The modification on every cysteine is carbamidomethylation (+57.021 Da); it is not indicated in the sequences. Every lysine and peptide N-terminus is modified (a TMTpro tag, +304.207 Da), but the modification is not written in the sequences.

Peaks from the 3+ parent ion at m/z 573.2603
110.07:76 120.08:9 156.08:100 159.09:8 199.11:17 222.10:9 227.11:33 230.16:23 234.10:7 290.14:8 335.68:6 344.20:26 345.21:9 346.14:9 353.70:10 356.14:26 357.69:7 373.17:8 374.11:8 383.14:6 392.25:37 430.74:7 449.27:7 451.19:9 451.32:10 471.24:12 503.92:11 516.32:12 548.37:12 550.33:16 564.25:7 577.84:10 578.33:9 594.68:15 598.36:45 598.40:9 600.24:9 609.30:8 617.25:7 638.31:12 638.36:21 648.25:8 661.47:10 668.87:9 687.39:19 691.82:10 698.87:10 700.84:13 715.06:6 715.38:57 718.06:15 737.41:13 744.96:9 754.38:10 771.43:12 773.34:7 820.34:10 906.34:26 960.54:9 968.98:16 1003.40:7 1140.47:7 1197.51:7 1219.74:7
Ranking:
  SWHPEEFNCAH, firm, 99%
Chemical formula: C70[13C]7H105N19[15N]2O22S; Mass error: -2.8 ppm; Matched intensity: 47%; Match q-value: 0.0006; Organism: Homo sapiens; Measured neutral mass: 1716.759 Da; Peptide ends: one end was not made by the enzyme
Annotated peaks: 110.07 immonium H, 120.08 immonium F, 156.08 y1, 159.09 immonium W, 227.11 y2, 356.14 internal PEE, 392.25 b1, 471.24 b5 2+, 550.33 a2, 578.33 b2, 609.30 b7 2+, 648.25 y5, 687.39 a3, 715.38 b3, 773.34 b10-NH3 2+, 906.34 y7, 1003.40 y8, 1140.47 y9

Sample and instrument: The sample derives from Homo sapiens. Post-mortem spinal cord tissue from C9orf72 ALS patients treated with the antisense oligonucleotide BIIB078, untreated C9orf72 ALS cases and controls was profiled by global proteomics to assess target engagement and proteome changes. Samples were TMT-multiplexed in two batches, each fractionated offline by high-pH reversed-phase chromatography. Recorded for this sample: run type: fraction series; material: spinal cord tissue; extract: high-pH reversed-phase peptide fraction; fraction: 56. Proteins were proteolysed with trypsin. MS instrument: Orbitrap Astral | fragmentation: HCD.